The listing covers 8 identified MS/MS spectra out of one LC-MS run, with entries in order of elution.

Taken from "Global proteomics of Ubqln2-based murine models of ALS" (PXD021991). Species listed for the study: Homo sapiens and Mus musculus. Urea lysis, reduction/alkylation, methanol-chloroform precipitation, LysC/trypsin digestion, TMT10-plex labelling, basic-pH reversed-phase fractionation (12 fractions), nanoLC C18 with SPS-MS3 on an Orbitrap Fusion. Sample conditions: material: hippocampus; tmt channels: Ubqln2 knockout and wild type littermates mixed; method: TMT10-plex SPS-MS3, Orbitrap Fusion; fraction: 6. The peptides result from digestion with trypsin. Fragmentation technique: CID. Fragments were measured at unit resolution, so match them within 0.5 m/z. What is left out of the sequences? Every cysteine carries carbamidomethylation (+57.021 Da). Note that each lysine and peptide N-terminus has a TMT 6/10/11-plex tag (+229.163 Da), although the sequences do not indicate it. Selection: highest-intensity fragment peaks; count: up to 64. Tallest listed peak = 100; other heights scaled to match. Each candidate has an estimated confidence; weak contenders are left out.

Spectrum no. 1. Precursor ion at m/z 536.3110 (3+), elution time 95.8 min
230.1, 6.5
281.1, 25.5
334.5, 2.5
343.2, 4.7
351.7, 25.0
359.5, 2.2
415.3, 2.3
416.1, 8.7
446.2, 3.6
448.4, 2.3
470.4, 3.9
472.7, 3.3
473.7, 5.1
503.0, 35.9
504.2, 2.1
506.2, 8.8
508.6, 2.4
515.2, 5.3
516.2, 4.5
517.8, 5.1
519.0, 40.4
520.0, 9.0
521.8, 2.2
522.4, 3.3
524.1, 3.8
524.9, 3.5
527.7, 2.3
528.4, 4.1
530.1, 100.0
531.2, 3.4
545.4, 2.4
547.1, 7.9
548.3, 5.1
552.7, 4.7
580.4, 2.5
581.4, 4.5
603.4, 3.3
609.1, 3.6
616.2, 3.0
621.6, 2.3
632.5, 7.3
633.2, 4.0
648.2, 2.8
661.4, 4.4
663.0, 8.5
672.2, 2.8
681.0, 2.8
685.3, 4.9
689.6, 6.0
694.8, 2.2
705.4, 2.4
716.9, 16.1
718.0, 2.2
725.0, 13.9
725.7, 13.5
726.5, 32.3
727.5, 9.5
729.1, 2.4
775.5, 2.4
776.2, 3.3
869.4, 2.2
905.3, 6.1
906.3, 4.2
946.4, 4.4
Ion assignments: 351.7 -> y4 2+, 416.1 -> y5 2+ +E, 552.7 -> y7 2+ +CL, 503.0 -> b2 +IC, 663.0 -> b3 +C, 776.2 -> b4 +L, 905.3 -> b5 +E, 716.9 -> b8 2+ +GLK, 530.1 -> precursor-H2O 3+, 504.2 -> b2 M+1, 906.3 -> b5 M+1
Proposed peptide: ICCLEGLKR - 0.95
Calculated mass: 1605.9100 Da; Precursor neutral mass: 1605.911 Da

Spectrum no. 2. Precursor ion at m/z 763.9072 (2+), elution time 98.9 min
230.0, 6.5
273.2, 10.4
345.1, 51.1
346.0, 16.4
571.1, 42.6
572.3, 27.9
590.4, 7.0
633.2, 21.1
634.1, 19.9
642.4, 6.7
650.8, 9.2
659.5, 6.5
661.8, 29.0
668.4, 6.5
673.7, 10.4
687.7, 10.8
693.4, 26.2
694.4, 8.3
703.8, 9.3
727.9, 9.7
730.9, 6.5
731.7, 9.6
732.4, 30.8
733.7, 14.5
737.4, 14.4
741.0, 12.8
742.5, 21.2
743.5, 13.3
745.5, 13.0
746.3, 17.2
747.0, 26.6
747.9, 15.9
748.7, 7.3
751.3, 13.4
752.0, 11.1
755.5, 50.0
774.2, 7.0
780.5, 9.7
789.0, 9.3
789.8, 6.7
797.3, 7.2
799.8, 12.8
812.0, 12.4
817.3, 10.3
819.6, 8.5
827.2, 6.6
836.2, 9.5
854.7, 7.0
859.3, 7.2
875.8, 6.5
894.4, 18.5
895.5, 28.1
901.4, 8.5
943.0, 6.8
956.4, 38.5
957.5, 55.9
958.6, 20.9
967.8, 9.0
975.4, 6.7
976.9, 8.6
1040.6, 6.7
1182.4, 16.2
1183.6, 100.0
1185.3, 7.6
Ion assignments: 633.2 -> y5, 859.3 -> y7 +PE, 956.4 -> y8 +P, 1182.4 -> y10 +PE, 345.1 -> b1 +D, 571.1 -> b3 +PE, 668.4 -> b4 +P, 894.4 -> b6 +PE
Proposed peptide: DPEPPEPLTFR - 0.90
Calculated mass: 1525.7979 Da; Precursor neutral mass: 1525.800 Da

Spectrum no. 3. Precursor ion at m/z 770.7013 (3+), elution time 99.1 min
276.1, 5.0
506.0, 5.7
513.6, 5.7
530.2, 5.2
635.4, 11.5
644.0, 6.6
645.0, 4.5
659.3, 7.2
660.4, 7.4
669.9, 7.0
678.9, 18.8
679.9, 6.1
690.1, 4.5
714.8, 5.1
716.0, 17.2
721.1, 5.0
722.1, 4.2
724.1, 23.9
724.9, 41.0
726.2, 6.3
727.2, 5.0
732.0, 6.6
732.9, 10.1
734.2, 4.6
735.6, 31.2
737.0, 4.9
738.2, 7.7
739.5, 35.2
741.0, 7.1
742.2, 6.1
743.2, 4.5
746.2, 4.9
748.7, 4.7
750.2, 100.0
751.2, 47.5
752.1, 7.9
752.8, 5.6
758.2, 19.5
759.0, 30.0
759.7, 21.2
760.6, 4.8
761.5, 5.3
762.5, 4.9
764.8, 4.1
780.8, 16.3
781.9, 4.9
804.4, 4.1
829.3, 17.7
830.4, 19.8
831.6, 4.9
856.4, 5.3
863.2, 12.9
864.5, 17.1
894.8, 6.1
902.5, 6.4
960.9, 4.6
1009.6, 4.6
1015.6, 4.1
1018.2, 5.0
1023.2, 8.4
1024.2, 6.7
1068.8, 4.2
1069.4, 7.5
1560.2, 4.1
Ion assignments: 276.1 -> y2 +TR, 506.0 -> y4 +DD, 750.2 -> y6 +PF, 863.2 -> y7 +L, 1023.2 -> y8 +C, 659.3 -> b4, 758.2 -> b5 +V, 724.1 -> b12 2+, 780.8 -> b13 2+ +L, 513.6 -> b9-H2O 2+, 635.4 -> b11-H2O 2+, 829.3 -> b6 or b14 2+, 764.8 -> precursor-H2O 3+, 751.2 -> y6 M+1, 1024.2 -> y8 M+1
Proposed peptide: NSEVVAGTGDQCLPFDDTR - 0.90
Calculated mass: 2309.0797 Da; Precursor neutral mass: 2309.082 Da

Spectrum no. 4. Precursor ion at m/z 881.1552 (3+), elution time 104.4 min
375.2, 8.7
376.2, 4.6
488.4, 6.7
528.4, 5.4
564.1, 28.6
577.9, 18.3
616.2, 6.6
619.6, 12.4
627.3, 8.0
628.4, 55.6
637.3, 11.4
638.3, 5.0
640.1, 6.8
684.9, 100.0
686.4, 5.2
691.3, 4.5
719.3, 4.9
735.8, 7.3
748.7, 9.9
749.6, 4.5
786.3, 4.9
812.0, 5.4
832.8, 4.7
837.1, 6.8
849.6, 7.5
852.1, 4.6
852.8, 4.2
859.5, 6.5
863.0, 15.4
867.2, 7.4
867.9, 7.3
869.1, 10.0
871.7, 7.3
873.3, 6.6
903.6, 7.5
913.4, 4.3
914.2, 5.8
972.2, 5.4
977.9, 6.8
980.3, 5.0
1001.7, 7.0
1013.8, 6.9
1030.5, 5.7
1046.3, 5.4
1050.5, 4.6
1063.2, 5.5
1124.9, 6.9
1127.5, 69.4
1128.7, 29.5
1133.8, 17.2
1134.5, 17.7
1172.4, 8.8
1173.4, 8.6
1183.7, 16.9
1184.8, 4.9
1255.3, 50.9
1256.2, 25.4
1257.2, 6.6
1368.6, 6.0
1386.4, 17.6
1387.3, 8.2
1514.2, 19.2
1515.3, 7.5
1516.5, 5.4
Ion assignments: 375.2 -> y3 +VTR, 616.2 -> y5 +QI, 1030.5 -> y9, 1127.5 -> y10 +P, 564.1 -> y10 2+, 1255.3 -> y11 +Q, 628.4 -> y11 2+, 1368.6 -> y12 +I, 684.9 -> y12 2+, 627.3 -> b4, 913.4 -> b7 +GQT, 1172.4 -> b10 +STA, 637.3 -> b11 2+ +T, 977.9 -> b17 2+, 1134.5 -> b20 2+ +AQI, 1183.7 -> b21 2+ +V, 748.7 -> b13-H2O 2+, 619.6 -> y11-H2O 2+ or y11-NH3 2+, 1256.2 -> y11 M+1
Proposed peptide: GLQVGQTSTATIQPSQQAQIVTR - 0.99
Calculated mass: 2640.4398 Da; Precursor neutral mass: 2640.444 Da

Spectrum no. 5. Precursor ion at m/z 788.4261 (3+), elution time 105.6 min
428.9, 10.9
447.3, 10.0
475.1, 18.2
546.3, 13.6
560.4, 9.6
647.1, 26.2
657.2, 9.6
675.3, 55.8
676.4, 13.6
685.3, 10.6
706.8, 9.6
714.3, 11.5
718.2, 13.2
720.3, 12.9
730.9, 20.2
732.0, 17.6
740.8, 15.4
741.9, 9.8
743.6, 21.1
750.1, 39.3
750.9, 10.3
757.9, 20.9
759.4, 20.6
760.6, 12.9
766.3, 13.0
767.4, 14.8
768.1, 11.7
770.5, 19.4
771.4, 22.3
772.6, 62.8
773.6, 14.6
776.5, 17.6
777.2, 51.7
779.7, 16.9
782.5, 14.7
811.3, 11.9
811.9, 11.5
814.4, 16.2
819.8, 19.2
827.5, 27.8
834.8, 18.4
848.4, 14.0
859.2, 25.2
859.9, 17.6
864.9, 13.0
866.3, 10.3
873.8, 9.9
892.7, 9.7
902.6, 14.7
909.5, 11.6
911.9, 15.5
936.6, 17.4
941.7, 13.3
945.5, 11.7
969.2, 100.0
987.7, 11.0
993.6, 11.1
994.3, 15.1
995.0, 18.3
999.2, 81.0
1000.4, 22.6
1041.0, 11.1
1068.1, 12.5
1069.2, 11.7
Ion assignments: 475.1 -> y2 +VK, 647.1 -> y4 +TA, 718.2 -> y5 +A, 999.2 -> b7, 750.1 -> b12 2+, 994.3 -> b17 2+, 782.5 -> precursor-H2O 3+
Proposed peptide: DLQGDIQSHSTSFATAVK - 0.95
Calculated mass: 2362.2534 Da; Precursor neutral mass: 2362.256 Da

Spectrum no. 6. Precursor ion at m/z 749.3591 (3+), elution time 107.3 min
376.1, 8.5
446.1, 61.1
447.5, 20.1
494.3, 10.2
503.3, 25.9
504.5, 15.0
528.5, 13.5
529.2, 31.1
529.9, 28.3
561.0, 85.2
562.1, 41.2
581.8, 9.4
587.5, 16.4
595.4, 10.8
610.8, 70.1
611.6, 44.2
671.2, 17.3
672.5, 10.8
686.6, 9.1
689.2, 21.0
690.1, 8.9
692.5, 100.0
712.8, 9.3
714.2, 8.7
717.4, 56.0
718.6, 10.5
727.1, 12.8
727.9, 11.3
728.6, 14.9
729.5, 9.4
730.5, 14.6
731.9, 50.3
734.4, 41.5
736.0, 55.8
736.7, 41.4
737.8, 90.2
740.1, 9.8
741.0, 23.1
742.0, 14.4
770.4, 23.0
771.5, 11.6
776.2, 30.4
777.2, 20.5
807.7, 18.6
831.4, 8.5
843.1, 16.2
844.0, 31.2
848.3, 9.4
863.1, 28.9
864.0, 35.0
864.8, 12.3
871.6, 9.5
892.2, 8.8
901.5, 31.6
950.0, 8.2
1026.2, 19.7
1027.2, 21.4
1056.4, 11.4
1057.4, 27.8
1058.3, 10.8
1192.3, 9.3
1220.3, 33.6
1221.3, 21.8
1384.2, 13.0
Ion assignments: 446.1 -> y4, 561.0 -> y5 +D, 689.2 -> y6 +Q, 776.2 -> y7 +S, 863.1 -> y8 +S, 1026.2 -> y9 +Y, 595.4 -> y10 2+ +Y, 503.3 -> b2 +CI, 671.2 -> b4 +PA, 1057.4 -> b8, 1220.3 -> b9 +Y, 610.8 -> b9 2+, 692.5 -> b10 2+ +Y, 736.0 -> b11 2+ +S, 770.4 -> b12-H2O 2+, 562.1 -> y5 M+1, 690.1 -> y6 M+1, 1058.3 -> b8 M+1, 1221.3 -> b9 M+1
Proposed peptide: CIPASLDAYYSSQDPSSR - 0.99
Calculated mass: 2245.0524 Da; Precursor neutral mass: 2245.055 Da

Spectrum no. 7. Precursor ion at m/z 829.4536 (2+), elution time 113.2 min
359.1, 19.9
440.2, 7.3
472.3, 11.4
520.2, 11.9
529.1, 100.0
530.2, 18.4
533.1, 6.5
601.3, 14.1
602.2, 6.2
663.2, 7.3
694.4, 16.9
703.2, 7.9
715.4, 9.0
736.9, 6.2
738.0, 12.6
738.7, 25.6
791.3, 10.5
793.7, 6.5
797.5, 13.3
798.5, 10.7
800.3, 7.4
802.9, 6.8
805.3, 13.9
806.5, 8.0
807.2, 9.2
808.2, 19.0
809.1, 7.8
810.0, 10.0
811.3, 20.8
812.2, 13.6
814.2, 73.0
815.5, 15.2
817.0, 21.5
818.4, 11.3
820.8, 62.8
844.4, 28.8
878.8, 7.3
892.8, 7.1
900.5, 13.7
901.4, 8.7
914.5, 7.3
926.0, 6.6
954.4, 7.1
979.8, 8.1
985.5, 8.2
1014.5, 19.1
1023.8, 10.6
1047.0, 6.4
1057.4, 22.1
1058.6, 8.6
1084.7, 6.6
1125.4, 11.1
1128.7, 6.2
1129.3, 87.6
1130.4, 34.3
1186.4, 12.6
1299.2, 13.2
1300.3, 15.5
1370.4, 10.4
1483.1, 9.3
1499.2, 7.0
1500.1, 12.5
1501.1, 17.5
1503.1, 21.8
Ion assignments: 814.2 -> y7, 1057.4 -> y9 +NE, 1186.4 -> y10 +E, 359.1 -> b1 +E, 601.3 -> b3 +IE, 715.4 -> b4 +N, 844.4 -> b5 +E, 1014.5 -> b7 +GL, 1129.3 -> b8 +D, 1370.4 -> b10 +IQ, 472.3 -> b2 or y8 2+, 529.1 -> y4 or y9 2+, 820.8 -> precursor-H2O 2+, 602.2 -> b3 M+1, 1058.6 -> y9 M+1, 1130.4 -> b8 M+1
Proposed peptide: EIENEGLDIQLR - 0.99
Calculated mass: 1656.8886 Da; Precursor neutral mass: 1656.893 Da

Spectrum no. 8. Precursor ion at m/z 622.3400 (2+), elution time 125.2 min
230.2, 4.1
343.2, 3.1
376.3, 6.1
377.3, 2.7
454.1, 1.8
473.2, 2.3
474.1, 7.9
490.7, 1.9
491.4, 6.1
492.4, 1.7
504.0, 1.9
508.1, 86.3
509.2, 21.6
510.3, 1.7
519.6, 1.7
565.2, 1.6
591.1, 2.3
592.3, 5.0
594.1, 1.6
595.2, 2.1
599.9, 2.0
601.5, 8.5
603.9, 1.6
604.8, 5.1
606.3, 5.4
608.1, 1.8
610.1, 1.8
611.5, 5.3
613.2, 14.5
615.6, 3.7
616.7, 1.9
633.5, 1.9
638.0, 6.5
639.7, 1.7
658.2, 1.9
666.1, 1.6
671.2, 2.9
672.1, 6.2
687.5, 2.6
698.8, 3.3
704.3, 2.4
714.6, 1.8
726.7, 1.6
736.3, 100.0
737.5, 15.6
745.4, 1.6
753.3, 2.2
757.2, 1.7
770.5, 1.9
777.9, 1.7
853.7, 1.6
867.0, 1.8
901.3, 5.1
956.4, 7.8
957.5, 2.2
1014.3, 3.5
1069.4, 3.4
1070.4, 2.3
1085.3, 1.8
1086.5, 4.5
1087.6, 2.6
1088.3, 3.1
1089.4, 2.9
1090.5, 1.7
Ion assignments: 508.1 -> y4, 901.3 -> y7 +MFD, 343.2 -> b1 +I, 474.1 -> b2 +M, 736.3 -> b4 +FD, 956.4 -> b6 +YG, 1069.4 -> b7 +L, 606.3 -> y5-NH3, 753.3 -> y6-NH3, 613.2 -> precursor-H2O 2+, 509.2 -> y4 M+1, 737.5 -> b4 M+1, 957.5 -> b6 M+1, 1070.4 -> b7 M+1
Proposed peptide: IMFDYGLR - 0.90
Calculated mass: 1242.6634 Da; Precursor neutral mass: 1242.665 Da